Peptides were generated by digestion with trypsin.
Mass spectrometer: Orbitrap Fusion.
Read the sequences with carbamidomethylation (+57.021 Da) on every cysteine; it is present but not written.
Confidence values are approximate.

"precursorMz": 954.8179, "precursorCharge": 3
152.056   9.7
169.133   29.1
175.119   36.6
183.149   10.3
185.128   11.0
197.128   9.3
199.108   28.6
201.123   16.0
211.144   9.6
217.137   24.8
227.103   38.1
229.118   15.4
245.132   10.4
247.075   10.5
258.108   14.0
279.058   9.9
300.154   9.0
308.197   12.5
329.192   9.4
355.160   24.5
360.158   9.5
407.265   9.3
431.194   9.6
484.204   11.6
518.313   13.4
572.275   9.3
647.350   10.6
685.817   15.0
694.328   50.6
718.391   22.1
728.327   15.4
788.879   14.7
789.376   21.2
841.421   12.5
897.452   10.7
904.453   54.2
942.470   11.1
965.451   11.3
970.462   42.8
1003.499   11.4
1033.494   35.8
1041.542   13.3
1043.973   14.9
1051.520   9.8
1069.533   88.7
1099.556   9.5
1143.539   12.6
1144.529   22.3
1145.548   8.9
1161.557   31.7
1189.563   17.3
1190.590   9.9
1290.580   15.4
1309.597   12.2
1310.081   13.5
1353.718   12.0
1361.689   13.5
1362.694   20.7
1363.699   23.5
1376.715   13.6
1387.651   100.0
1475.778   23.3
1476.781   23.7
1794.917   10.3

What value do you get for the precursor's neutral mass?
Mass (neutral) 2861.432 Da, computed as (m/z − 1.00728) × 3.

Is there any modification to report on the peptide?
Modifications to report: none.

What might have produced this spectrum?
IDLSEQFHVPPLVPEQEGEAEMLVR
Certainty: very strong
Other possibilities: none found

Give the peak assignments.
169.13 VP-CO internal
175.12 y1
183.15 PL-CO internal
197.13 VP internal
199.11 PE-CO internal
201.12 a2
211.14 PL internal
217.14 ML-CO internal
227.10 PE internal
229.12 b2
245.13 ML internal
258.11 EQ internal
308.20 PPL internal
355.16 PEQ internal
407.27 VPPL internal
484.20 PEQE internal
518.31 y4
572.28 y10-H2O 2+
647.35 y5
685.82 y12-NH3 2+
694.33 y12 2+
718.39 y6
897.45 y16 2+
904.45 y8
942.47 a8
970.46 b8
1033.49 y9
1041.54 a9
1051.52 b9-H2O
1069.53 b9
1099.56 b20-H2O 2+
1143.54 y10-H2O
1144.53 y10-NH3
1161.56 y10
1290.58 y11
1376.72 b12
1387.65 y12
1475.78 b13
1476.78 b13 isotope

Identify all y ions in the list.
y1, y4, y5, y6, y8, y9, y10, y11, y12 and y16.

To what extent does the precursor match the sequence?
Error in ppm: +1.7 (calculated m/z 954.8163).

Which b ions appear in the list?
b2, b8, b9, b12 and b13.

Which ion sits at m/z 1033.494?
m/z 1033.494 is labelled y9, which refers to the last 9 residues (EGEAEMLVR), charge 1+.